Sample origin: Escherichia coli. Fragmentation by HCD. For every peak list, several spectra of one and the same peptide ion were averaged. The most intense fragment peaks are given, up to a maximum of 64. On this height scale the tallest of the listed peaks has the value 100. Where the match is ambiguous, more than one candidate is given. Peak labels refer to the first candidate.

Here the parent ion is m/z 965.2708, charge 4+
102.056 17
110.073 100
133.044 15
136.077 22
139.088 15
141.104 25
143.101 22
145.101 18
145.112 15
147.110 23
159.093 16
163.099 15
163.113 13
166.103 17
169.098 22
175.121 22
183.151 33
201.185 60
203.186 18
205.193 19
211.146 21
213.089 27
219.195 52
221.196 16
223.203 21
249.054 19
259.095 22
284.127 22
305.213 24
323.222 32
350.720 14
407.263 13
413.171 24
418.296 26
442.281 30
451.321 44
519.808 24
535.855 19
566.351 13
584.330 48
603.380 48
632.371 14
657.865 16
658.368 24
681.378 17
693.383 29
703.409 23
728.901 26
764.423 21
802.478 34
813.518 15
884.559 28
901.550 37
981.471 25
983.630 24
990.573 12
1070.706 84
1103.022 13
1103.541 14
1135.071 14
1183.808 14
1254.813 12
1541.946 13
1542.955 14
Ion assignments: y1 +R 175.121, y4 +PAV 442.281, y7 +PVK[iTRAQ8plex] 1070.706, y7 2+ 535.855, y12 1541.946, b4 632.371, b5 +A 703.409, b6 +V 802.478, b7 +V 901.550, b8 2+ +H 519.808, b9 2+ +E 584.330, b10 2+ +F 657.865, b11 2+ +A 693.383, b12 2+ +A 728.901, b13 2+ +A 764.423, b17 2+ 981.471, immonium E 102.056, immonium H 110.073, immonium C(cam) 133.044, intact tag 305.213, b10 2+ isotope 658.368, y12 isotope 1542.955
Peptide: [iTRAQ8plex]-GGVNAVVHEFAAAC[Carbamidomethyl]GC[Carbamidomethyl]GIELSEAALPVK[iTRAQ8plex]PAVR
Confidence: 99%
Lower-ranked matches: n/a
PTMs: an iTRAQ 8-plex tag on the N-terminus, carbamidomethylation on C14, carbamidomethylation on C16 and an iTRAQ 8-plex tag on K28
Calculated monoisotopic mass: 3857.0542 Da
Share of listed intensity explained: 41%
Organism: Escherichia coli
Order not fixed by the main ion series: G1-N4, C14-G17, I18-L20, S21-L25, P26-K28, P29-V31